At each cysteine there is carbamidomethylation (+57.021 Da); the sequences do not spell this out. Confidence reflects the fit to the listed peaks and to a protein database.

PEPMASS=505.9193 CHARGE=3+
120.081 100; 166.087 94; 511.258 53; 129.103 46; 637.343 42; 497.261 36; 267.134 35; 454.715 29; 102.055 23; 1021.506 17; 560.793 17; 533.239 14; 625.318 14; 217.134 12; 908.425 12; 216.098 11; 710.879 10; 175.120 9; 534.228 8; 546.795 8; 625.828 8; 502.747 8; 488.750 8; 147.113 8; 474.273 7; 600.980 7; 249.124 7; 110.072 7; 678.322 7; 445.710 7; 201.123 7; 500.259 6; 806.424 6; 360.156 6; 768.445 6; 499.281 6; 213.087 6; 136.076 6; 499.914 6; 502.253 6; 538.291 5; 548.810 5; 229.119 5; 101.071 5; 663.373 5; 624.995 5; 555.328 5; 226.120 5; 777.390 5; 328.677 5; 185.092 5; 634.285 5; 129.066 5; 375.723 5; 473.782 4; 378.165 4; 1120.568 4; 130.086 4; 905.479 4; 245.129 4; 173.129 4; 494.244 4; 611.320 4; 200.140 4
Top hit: TNKPHESNIVETF
Assignment confidence: confident, 99%
Modifications: none
Theoretical neutral mass: 1514.7365 Da
Intensity explained: 56%
Cleavages seen: 6 of 12
Termini: one end was not made by the enzyme
Marked peaks:
m/z 120.081: imm F
m/z 166.087: y1
m/z 511.258: b9^2
m/z 267.134: y2
m/z 454.715: b8^2
m/z 102.055: imm E
m/z 1021.506: b9
m/z 560.793: b10^2
m/z 625.318: b11^2
m/z 908.425: b8
m/z 216.098: b2
m/z 502.747: b9-17^2
m/z 249.124: y2-18
m/z 110.072: imm H
m/z 678.322: int PHESNI
m/z 445.710: b8-18^2
m/z 201.123: int VE-28
m/z 499.914: precursor-18^3
m/z 502.253: b9-18^2
m/z 229.119: int VE
m/z 378.165: y3-18
m/z 1120.568: b10

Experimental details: The sample: material: tempeh; extract: SDS lysate, S-Trap tryptic peptides. Digestion of the proteins employed trypsin. Mass spectrometer Orbitrap Exploris 480, fragmentation HCD.